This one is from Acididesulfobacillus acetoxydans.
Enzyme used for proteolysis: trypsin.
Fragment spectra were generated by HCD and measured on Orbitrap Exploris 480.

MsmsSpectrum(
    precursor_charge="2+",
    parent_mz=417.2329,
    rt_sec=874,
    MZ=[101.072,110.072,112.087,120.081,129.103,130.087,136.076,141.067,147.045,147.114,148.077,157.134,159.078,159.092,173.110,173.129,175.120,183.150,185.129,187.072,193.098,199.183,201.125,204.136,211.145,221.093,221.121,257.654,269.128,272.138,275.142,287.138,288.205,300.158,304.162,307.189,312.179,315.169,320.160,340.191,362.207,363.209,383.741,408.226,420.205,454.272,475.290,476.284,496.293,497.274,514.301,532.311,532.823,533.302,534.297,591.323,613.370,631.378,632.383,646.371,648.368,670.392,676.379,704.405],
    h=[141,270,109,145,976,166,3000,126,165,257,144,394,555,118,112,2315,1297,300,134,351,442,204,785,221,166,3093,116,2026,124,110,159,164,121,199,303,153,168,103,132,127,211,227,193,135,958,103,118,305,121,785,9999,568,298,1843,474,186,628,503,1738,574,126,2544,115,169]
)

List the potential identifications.
YGVPIER
Chance of being right: 0.99

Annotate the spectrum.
{"R-NH3 immonium": 112.087, "Y immonium": 136.076, "y1": 175.120, "internal-PI-CO": 183.150, "a2": 193.098, "internal-PI": 211.145, "b2": 221.093, "y4^2": 257.654, "y2-NH3": 287.138, "y2": 304.162, "y5^2": 307.189, "b3": 320.160, "internal-PIE": 340.191, "p-H2O^2": 408.226, "y4-H2O": 496.293, "y4-NH3": 497.274, "y4": 514.301, "y5": 613.370, "y6": 670.392}
Likely also present: SLVGLGGTK, 2+, precursor 416.25. Ions: y1 147.114, b2 201.125, y4 362.207, y5 475.290, y6 532.311, y7 631.378